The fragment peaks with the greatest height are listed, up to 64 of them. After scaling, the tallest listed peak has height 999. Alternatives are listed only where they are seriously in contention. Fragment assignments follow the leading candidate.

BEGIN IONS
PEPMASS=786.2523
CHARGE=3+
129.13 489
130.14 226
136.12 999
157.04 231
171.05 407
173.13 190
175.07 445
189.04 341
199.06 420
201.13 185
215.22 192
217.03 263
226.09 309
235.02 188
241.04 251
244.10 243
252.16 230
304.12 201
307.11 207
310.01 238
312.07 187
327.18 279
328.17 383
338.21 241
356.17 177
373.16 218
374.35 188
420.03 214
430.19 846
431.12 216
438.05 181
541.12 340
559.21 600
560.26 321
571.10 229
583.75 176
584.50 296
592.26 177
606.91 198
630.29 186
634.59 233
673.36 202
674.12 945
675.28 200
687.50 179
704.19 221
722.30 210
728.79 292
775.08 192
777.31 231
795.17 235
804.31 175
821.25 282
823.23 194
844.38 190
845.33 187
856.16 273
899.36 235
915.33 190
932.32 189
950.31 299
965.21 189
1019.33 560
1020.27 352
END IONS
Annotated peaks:
y1 +R: 175.07
y2 +E: 304.12
b2 +ES: 217.03
b7: 899.36
b14^2: 915.33
y1-H2O: 157.04
y3-H3PO4: 373.16
y4-H3PO4: 430.19
y7-H3PO4: 821.25
y8-H3PO4: 950.31
b2-H2O: 199.06
b3-H2O: 328.17
a2: 189.04
y5-H3PO4 or y9-H3PO4^2: 559.21
y4-H3PO4 isotope: 431.12
Assignment: ESEENET[+79.9663]DKS[+79.9663]EFDEGS[+79.9663]ER [weak] / ES[+79.9663]EENETDKS[+79.9663]EFDEGS[+79.9663]ER [very weak] / ES[+79.9663]EENET[+79.9663]DKSEFDEGS[+79.9663]ER [very weak]
Protein: 17S U2 SnRNP complex component HTATSF1 (Htatsf1, Q8BGC0) | Protein positions: 589-606 | Precursor neutral mass: 2355.735 Da

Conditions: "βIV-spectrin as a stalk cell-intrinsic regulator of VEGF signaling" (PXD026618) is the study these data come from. The origin of the sample is Mus musculus. Recorded for this sample: material: endothelial cells; extract: phosphopeptide enrichment, TiO2. Recorded on Orbitrap Fusion Lumos. Low-resolution MS/MS; allow 0.5 m/z on fragment masses.